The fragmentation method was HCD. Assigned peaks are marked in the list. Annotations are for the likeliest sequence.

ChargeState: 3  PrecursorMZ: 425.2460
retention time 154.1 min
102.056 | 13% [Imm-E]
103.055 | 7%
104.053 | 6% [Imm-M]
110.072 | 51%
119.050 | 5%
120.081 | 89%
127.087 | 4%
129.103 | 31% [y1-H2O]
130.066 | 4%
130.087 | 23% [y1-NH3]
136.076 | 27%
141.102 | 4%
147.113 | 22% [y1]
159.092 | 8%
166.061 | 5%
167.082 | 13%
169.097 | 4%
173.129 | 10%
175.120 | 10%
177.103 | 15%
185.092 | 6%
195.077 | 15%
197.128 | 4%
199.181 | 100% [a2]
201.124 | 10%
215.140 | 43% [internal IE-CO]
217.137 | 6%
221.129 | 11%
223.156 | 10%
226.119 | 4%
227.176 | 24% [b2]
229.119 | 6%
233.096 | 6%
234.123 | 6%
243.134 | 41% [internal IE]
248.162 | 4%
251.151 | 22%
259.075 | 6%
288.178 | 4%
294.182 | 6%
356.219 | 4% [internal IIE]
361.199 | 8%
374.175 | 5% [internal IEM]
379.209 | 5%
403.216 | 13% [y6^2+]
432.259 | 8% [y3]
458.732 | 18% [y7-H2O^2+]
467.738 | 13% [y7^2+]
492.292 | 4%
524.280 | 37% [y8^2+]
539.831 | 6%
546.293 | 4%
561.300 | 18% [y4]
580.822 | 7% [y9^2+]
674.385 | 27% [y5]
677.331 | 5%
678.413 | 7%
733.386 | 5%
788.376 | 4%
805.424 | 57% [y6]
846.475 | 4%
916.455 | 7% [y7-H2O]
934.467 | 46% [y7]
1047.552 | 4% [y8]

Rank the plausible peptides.
LIIEMLEREK (99%)

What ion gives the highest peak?
The ion a2 gives the peak at m/z 199.181; it corresponds to the first 2 residues (LI), charge 1+, minus CO.

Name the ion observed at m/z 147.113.
The m/z 147.113 peak is y1, meaning the last residue (K), charge 1+.

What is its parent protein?
Microtubule-actin cross-linking factor 1, isoforms 1/2/3/4/5 (MACF1, Q9UPN3), residues 408 to 417.